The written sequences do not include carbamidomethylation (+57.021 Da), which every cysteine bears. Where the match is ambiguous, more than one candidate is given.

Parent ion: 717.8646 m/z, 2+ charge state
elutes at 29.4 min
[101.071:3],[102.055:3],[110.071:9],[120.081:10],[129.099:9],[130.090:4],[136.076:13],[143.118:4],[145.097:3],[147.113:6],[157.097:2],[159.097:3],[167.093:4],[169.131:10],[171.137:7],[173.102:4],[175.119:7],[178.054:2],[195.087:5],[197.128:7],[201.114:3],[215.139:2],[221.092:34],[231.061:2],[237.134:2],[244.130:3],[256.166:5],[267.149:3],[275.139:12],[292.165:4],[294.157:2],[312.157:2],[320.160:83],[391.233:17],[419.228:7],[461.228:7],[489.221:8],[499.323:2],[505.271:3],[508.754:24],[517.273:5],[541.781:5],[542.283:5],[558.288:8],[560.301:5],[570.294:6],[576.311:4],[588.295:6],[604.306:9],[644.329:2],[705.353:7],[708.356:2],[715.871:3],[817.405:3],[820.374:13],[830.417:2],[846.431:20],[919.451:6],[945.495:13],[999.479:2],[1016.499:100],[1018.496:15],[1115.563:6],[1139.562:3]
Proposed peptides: {"YGVVPVDEASATAR": "very high, 99%"}
Theoretical neutral mass: 1433.7151 Da
Share of listed intensity explained: 61%
Bond coverage: 9 of 13
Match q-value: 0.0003
Neutral mass: 1433.715 Da
Assigned peaks:
y1 175.12
y5 505.27
y6 576.31
y7 705.35
y8 820.37
y9 919.45
y10 1016.50
y10 2+ 508.75
y11 1115.56
y11 2+ 558.29
b2 221.09
b3 320.16
b4 419.23
b10-H2O 999.48
a3 292.17
a4 391.23
int(GV) 157.10
int(VP) 197.13
int(ATA) 244.13
int(GVV) 256.17
int(PVD) 312.16
immonium E 102.06
immonium Y 136.08

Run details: The sample was taken from Musa AAB Group. Proteins were proteolysed with trypsin. Instrument for these spectra: Q Exactive.